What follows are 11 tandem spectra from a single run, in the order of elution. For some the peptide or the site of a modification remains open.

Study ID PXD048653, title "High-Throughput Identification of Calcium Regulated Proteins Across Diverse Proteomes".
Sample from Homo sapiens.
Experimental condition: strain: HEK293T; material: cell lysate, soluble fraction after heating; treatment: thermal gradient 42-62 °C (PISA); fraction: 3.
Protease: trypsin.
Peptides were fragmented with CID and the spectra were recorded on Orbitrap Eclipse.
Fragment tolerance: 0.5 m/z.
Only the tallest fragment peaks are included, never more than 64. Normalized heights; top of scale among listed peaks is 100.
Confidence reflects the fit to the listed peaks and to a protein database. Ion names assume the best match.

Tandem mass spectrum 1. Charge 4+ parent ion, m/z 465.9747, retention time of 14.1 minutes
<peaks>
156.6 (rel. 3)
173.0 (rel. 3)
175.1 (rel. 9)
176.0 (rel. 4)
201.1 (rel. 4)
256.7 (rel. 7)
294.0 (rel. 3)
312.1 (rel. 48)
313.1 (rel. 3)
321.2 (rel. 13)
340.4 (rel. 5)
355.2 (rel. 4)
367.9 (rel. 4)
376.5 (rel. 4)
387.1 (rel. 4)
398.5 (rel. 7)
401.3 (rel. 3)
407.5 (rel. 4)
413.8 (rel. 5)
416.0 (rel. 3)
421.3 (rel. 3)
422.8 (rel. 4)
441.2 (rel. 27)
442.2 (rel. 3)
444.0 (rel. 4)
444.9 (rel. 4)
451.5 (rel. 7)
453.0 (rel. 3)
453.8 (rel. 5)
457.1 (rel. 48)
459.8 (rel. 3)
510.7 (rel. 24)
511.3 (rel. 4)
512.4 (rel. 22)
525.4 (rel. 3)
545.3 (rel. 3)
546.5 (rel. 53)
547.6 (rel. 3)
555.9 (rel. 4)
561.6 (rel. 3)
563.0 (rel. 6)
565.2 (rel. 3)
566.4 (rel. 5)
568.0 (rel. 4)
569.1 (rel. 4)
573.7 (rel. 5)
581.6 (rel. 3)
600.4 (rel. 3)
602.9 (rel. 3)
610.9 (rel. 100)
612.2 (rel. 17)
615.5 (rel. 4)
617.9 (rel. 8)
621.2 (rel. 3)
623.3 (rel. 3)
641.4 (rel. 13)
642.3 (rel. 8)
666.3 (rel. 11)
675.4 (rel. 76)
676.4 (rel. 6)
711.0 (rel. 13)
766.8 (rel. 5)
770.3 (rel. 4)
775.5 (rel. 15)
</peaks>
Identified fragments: 175.1 y1, 312.1 y2, 321.2 y5++, 421.3 y7++, 441.2 y3, 442.2 y3 isotope, 510.7 b5++, 512.4 y4, 546.5 b6++, 610.9 b7++, 623.3 y5-H2O, 641.4 y5, 666.3 b8-H2O++, 675.4 b8++, 711.0 b9++, 770.3 y6, 775.5 b10++
Candidates:
1. [+304.2071]-W[+31.9898]RPEDAEEAEHR	0.85
2. something else	0.15
Modified residues: a TMTpro tag on the N-terminus and dioxidation on W1
Chemical formula: C72[13C]7H118N22[15N]2O28
Stretches of unproven order: W1-D5

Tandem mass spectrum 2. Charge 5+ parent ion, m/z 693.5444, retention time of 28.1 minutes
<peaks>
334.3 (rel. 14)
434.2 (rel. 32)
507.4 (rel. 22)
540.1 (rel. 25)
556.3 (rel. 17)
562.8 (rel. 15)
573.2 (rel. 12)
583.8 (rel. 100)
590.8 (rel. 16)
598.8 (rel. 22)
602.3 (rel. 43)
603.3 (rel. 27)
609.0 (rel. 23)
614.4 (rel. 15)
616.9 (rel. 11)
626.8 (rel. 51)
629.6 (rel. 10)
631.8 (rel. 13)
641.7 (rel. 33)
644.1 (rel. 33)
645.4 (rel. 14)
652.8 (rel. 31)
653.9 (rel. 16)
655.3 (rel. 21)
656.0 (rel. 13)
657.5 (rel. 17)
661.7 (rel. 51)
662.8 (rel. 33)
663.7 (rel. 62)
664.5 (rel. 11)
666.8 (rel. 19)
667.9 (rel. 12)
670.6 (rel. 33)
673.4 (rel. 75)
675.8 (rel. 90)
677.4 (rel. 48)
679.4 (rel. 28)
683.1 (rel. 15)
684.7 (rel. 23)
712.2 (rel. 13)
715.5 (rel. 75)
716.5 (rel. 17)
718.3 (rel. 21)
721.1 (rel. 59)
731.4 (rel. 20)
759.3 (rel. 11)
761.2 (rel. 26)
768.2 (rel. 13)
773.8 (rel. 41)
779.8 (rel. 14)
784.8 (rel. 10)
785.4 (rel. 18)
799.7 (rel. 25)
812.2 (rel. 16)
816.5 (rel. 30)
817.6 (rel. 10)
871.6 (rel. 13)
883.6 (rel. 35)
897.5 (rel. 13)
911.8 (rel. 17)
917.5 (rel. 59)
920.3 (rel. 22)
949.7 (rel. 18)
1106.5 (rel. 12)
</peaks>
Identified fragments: 434.2 b1, 602.3 b3, 626.8 y9++, 677.4 y10++, 715.5 b4, 716.5 b4 isotope, 718.3 y17+++, 773.8 y18+++, 785.4 y12++, 816.5 b5, 817.6 b5 isotope, 883.6 b13++ or y21+++, 917.5 y22+++, 1106.5 b17++
Candidates:
1. [+304.2071]-EPAITSQNS[+79.9663]PEAREESTSSGNVSNRK[+304.2071]	0.50
2. [+304.2071]-EPAITS[+79.9663]QNSPEAREESTSSGNVSNRK[+304.2071]	0.10
3. [+304.2071]-EPAITSQNSPEAREES[+79.9663]TSSGNVSNRK[+304.2071]	0.05
4. something else	0.35

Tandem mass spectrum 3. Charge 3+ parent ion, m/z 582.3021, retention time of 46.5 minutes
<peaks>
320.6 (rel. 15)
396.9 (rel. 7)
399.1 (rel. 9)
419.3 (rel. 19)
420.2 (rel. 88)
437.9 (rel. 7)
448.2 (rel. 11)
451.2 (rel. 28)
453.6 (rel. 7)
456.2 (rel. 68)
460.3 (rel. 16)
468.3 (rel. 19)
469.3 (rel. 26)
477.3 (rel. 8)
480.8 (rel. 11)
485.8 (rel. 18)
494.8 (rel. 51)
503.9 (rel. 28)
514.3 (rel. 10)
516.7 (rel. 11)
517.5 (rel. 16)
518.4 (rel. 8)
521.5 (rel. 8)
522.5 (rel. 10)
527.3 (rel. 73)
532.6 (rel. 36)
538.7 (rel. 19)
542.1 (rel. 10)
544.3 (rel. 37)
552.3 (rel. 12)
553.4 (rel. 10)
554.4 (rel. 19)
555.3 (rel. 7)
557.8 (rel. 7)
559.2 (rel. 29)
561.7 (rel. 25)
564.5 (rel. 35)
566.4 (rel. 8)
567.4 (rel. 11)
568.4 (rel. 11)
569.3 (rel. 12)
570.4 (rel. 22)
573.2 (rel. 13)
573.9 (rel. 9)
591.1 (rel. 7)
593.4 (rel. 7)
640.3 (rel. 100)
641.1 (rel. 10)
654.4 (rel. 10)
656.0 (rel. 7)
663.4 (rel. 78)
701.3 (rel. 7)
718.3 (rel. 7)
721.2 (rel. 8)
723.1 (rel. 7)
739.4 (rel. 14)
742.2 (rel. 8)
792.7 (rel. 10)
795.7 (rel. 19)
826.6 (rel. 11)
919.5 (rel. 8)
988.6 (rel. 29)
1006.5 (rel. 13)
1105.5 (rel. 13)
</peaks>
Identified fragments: 320.6 y6++, 399.1 y3, 420.2 b1, 456.2 y4, 494.8 b6-H2O++, 503.9 b6++, 527.3 y5, 544.3 b7-H2O++, 566.4 y10++, 640.3 y6, 641.1 y6 isotope, 663.4 y12++, 701.3 b4, 739.4 y7, 826.6 y8, 919.5 b5, 1006.5 b6, 1105.5 b7
Candidates:
1. [+304.2071]-DPPSW[+31.9898]SVLAGHSR	0.90
Modified residues: a TMTpro tag on the N-terminus and dioxidation on W5
Chemical formula: C70[13C]7H118N20[15N]2O24
Stretches of unproven order: H11-R13

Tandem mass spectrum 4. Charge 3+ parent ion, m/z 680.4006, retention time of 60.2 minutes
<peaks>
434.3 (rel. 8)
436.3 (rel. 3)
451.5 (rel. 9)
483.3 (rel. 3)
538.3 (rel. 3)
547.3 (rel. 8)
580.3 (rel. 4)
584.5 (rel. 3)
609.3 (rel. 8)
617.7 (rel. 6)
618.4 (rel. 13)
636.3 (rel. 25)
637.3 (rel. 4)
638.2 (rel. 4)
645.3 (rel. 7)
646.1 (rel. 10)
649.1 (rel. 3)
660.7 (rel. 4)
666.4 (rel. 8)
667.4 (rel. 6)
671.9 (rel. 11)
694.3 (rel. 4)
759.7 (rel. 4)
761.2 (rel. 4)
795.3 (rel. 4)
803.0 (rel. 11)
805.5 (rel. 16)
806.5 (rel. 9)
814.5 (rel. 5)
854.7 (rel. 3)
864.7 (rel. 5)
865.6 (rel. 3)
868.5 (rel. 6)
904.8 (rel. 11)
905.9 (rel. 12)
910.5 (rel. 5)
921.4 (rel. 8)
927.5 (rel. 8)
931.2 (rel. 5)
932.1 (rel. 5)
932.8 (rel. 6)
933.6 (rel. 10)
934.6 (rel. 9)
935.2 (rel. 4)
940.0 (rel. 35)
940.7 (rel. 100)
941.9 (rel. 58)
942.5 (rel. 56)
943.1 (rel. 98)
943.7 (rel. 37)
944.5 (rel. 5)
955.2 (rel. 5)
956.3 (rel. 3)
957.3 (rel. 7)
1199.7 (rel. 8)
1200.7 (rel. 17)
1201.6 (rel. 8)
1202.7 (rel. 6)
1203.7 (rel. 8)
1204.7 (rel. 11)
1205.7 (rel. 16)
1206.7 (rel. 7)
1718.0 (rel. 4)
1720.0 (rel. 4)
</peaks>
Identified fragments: 434.3 y1-NH3, 451.5 y1, 666.4 b8++, 759.7 b10++, 805.5 y5, 806.5 y5 isotope
Candidates:
1. [+304.2071]-NW[+31.9898]VQTLRPVSAK[+304.2071]	0.40
2. something else	0.60

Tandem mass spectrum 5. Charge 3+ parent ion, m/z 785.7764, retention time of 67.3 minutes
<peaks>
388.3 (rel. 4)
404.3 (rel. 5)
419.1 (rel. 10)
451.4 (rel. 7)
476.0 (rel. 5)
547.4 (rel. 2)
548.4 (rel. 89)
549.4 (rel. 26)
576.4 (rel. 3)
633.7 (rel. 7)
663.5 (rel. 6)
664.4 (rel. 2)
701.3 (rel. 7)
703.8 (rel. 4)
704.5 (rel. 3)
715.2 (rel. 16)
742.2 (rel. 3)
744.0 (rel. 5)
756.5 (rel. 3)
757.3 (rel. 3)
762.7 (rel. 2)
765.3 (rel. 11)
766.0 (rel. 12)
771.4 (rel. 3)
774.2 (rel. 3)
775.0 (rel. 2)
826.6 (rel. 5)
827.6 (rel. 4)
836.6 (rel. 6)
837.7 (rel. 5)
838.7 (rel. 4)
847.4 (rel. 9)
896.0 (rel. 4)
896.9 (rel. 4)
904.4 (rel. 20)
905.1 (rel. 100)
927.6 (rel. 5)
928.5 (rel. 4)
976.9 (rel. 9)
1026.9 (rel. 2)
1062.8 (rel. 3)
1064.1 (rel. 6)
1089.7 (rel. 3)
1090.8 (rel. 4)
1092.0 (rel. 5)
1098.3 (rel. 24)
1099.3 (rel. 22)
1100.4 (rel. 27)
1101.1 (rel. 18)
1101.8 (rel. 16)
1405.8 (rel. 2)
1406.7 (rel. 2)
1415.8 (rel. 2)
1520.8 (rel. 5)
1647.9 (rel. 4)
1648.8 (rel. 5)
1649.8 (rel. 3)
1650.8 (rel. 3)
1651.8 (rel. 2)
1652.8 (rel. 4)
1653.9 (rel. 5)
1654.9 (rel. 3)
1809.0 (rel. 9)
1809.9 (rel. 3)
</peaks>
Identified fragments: 404.3 b1, 419.1 b2++, 451.4 y1, 548.4 y2, 549.4 y2 isotope, 576.4 b4++, 633.7 b5++, 663.5 y3, 664.4 y3 isotope, 715.2 b6++, 756.5 b7-H2O++, 765.3 b7++, 826.6 y4, 836.6 b2, 847.4 b8++, 904.4 b9++, 927.6 y5, 976.9 y10++, 1090.8 y6
Candidates:
1. [+304.2071]-VK[+304.2071]PW[+31.9898]NYTYDPK[+304.2071]	0.90
Modified residues: a TMTpro tag on the N-terminus, a TMTpro tag on K2, dioxidation on W4 and a TMTpro tag on K11
Chemical formula: C92[13C]21H170N18[15N]6O29
Stretches of unproven order: P3-W4

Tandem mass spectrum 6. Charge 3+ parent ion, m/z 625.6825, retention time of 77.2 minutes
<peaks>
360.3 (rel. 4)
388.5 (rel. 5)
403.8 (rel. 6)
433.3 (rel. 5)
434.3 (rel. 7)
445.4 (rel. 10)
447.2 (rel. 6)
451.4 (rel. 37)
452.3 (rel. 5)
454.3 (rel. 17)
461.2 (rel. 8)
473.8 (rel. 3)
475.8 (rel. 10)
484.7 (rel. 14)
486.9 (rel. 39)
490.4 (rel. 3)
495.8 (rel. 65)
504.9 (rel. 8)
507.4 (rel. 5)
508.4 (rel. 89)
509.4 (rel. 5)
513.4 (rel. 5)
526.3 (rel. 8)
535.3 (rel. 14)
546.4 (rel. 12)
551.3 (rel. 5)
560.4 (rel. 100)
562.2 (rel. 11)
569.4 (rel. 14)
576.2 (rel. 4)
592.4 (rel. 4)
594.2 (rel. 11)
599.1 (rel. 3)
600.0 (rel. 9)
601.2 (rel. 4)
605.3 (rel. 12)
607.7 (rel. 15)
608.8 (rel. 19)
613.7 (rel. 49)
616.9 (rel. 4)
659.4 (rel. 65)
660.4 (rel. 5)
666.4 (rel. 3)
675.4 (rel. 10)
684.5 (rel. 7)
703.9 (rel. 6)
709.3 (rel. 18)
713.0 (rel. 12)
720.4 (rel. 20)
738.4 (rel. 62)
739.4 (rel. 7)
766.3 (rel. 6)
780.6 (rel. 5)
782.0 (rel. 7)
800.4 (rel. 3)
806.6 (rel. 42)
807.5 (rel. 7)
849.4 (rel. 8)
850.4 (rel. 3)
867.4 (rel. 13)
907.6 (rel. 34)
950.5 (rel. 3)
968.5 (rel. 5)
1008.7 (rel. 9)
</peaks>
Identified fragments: 433.3 b1, 445.4 b5-H2O++, 451.4 y1, 452.3 y1 isotope, 454.3 b5++, 484.7 y6++, 495.8 b6-H2O++, 504.9 b6++, 508.4 y2, 509.4 y2 isotope, 526.3 y7-H2O++, 535.3 y7++, 546.4 b2, 560.4 b7-H2O++, 569.4 b7++, 600.0 y8-H2O++, 605.3 y3-H2O, 608.8 y8++, 659.4 b3, 660.4 b3 isotope, 675.4 b9-H2O++, 684.5 b9++, 713.0 b10++ or y10-H2O++, 720.4 y4-H2O, 738.4 y4, 739.4 y4 isotope, 806.6 b4, 807.5 b4 isotope, 849.4 y5-H2O, 850.4 y5-H2O isotope, 867.4 y5, 907.6 b5, 950.5 y6-H2O, 968.5 y6, 1008.7 b6
Candidates:
1. [+304.2071]-QLIFTTEDN[+0.9840]GK[+304.2071]	0.98
Modified residues: a TMTpro tag on the N-terminus, deamidation on N9 and a TMTpro tag on K11
Chemical formula: C71[13C]14H137N15[15N]4O27
Stretches of unproven order: D8-N9

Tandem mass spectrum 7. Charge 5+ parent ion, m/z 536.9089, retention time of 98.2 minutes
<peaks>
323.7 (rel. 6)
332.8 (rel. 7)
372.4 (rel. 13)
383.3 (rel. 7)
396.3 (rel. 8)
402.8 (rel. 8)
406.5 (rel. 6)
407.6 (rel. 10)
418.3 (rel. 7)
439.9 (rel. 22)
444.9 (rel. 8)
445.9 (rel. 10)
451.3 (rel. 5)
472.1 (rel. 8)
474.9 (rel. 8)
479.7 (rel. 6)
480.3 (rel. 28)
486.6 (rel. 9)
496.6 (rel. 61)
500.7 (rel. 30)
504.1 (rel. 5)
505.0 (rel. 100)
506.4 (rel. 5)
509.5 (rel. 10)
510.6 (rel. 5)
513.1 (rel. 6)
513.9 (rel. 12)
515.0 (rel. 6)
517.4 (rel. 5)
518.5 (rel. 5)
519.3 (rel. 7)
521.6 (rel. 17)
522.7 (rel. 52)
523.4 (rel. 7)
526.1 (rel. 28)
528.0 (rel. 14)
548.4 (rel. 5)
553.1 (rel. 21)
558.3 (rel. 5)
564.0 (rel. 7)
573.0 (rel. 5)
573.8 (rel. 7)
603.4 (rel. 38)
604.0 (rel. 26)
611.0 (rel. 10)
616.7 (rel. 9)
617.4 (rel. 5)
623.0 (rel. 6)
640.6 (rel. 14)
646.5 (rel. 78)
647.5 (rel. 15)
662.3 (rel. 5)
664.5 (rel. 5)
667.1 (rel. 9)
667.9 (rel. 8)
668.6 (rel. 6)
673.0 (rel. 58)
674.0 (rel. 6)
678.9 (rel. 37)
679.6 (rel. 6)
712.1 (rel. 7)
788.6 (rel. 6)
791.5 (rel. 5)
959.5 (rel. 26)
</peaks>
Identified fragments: 372.4 b4++, 418.3 b1, 439.9 y5++ or y9-H2O+++, 445.9 y9+++, 474.9 y10+++, 496.6 y6++, 553.1 y7++, 603.4 y8++, 678.9 y16+++
Candidates:
1. [+304.2071]-IDLPAENSNSETIIITGK[+304.2071]R as its M+1 isotope	0.98
Modified residues: a TMTpro tag on the N-terminus and a TMTpro tag on K18
Chemical formula: C104[13C]14H201N27[15N]4O38
Stretches of unproven order: D2-L3, A5-N9, I14-R19

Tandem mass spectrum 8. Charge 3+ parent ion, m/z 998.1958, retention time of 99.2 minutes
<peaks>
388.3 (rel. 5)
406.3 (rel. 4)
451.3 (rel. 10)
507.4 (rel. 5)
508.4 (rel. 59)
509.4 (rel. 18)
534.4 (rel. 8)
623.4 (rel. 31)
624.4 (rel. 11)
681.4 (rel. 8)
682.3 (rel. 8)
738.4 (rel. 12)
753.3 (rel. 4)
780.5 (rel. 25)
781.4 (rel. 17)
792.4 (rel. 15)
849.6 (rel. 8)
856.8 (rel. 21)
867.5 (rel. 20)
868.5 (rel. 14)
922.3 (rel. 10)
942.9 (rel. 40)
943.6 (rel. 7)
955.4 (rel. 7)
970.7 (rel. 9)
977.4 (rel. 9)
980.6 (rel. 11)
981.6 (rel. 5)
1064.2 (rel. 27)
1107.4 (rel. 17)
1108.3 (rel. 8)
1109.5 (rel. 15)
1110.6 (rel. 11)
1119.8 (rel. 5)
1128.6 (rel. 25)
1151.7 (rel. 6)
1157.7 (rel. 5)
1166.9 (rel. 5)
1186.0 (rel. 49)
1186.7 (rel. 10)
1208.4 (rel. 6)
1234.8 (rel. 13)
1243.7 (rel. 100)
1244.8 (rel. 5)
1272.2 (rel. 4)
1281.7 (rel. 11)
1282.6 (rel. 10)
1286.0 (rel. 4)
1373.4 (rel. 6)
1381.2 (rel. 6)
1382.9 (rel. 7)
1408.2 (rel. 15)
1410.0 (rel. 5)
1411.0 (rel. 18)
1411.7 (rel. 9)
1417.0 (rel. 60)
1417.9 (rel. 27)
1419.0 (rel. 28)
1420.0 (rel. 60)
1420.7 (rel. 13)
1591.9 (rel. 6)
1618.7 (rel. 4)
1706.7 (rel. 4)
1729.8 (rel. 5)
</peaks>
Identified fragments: 406.3 b1, 451.3 y1, 508.4 y2, 509.4 y2 isotope, 534.4 b2, 623.4 y3, 624.4 y3 isotope, 681.4 b3, 738.4 y4, 780.5 b4, 792.4 b8++, 849.6 b5-H2O, 856.8 b9++, 867.5 b5 or y5, 922.3 y11++, 942.9 b11++, 980.6 y6, 981.6 y6 isotope, 1107.4 y14++, 1109.5 y7, 1110.6 y7 isotope, 1128.6 b14++, 1186.0 b15++, 1281.7 y9, 1282.6 y9 isotope
Candidates:
1. [+304.2071]-TQFVSPWK[+304.2071]EGDELEDN[+0.9840]GK[+304.2071]	0.98
Modified residues: a TMTpro tag on the N-terminus, a TMTpro tag on K8, deamidation on N16 and a TMTpro tag on K18
Chemical formula: C115[13C]21H209N25[15N]6O43
Stretches of unproven order: S5-W7, G10-D11, L13-E14

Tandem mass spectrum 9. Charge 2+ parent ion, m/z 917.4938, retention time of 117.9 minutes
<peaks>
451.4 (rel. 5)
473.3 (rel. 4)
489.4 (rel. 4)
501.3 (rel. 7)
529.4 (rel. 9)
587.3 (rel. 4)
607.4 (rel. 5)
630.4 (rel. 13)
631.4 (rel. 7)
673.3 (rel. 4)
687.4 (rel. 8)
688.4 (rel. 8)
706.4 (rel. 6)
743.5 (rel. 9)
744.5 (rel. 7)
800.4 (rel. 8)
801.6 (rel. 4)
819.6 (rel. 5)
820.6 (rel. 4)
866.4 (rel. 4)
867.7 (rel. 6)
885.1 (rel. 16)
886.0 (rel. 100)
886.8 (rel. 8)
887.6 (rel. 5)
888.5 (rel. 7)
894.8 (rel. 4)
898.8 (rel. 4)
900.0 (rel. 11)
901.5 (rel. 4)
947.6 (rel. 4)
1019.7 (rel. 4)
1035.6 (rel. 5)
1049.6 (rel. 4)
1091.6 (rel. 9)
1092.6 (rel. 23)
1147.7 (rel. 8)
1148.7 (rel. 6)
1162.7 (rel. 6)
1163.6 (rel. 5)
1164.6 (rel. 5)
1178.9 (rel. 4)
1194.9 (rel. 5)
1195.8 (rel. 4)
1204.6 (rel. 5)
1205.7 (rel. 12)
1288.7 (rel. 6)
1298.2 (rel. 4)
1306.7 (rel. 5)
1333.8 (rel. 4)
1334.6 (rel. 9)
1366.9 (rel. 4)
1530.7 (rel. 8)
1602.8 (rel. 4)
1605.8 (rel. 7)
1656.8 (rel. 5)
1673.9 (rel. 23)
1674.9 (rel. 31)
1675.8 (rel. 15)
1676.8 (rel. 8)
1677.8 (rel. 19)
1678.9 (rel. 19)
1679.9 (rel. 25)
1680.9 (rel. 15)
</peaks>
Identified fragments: 473.3 a2, 501.3 b2, 529.4 y4, 630.4 b3, 631.4 b3 isotope, 687.4 y6, 743.5 b4, 800.4 b5, 801.6 b5 isotope, 947.6 b6, 1091.6 y10, 1147.7 b8, 1148.7 b8 isotope, 1204.6 y11, 1288.7 b10-NH3, 1333.8 y12
Candidates:
1. [+304.2071]-PVELGFAESAPAWR	0.90
Modified residues: a TMTpro tag on the N-terminus
Chemical formula: C79[13C]7H129N19[15N]2O23
Stretches of unproven order: P1-V2, A7-E8, S9-A10, P11-R14

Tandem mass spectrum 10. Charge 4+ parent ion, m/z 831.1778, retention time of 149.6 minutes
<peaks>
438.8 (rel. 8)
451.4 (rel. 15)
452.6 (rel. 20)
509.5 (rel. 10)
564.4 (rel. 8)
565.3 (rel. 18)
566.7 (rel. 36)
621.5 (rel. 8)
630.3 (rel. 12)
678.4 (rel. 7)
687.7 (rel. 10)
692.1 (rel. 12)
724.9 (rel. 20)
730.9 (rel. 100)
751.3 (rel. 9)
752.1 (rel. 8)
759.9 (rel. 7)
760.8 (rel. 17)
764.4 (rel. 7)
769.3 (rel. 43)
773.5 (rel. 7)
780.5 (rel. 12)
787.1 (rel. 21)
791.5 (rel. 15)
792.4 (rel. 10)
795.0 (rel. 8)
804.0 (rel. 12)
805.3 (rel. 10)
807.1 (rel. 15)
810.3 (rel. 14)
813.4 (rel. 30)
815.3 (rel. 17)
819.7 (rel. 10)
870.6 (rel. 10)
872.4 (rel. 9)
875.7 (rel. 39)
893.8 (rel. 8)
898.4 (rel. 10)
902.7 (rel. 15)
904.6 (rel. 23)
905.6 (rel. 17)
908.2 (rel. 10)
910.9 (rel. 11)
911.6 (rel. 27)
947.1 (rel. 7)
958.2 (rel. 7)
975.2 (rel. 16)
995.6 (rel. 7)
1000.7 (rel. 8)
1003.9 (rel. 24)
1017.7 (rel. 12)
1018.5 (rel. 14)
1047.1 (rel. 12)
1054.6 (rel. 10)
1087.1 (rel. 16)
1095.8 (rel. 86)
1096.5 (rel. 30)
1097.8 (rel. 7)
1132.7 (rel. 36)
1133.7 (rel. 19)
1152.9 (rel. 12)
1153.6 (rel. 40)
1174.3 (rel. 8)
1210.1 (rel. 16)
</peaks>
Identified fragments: 509.5 b8++, 564.4 b4-NH3, 678.4 b5, 687.7 b12++, 730.9 y16+++, 760.8 y9++, 769.3 y17+++, 773.5 b6-H2O, 787.1 b14++, 791.5 b6, 807.1 y18+++, 875.7 y11++, 904.6 b7, 975.2 y13++, 1000.7 b8-NH3, 1003.9 y14++, 1017.7 b8, 1047.1 y15++, 1095.8 y16++, 1132.7 b9, 1133.7 b9 isotope
Candidates:
1. FNRYPLIIDPSGQATEFIMNEYK[+304.2071]DR	0.99
Modified residues: a TMTpro tag on K23
Chemical formula: C144[13C]7H230N36[15N]2O44S
Stretches of unproven order: F1-P5, Q13-A14, T15-E16, F17-R25

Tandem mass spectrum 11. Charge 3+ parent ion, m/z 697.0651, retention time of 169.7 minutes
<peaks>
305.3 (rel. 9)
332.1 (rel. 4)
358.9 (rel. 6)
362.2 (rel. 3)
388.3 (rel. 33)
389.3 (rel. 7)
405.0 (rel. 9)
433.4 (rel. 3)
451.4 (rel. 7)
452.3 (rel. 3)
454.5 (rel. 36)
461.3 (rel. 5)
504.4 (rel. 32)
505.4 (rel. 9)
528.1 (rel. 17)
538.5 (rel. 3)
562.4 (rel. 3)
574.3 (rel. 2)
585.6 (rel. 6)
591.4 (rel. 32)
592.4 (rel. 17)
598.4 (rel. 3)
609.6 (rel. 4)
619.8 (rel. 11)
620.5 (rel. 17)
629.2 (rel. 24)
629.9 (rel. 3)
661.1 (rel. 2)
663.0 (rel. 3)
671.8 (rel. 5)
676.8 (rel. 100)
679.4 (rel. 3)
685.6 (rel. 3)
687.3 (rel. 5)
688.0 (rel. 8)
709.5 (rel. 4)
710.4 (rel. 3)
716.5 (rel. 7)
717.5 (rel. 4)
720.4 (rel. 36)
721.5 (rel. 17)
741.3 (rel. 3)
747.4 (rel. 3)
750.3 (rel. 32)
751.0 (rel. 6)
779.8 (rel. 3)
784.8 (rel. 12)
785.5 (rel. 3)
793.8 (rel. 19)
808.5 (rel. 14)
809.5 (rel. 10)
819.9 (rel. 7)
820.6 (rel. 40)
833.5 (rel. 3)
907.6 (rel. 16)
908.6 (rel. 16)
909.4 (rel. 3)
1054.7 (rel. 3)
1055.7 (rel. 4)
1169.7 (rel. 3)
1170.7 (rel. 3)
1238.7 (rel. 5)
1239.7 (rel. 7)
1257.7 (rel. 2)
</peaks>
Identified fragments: no assignments
Candidates: unidentified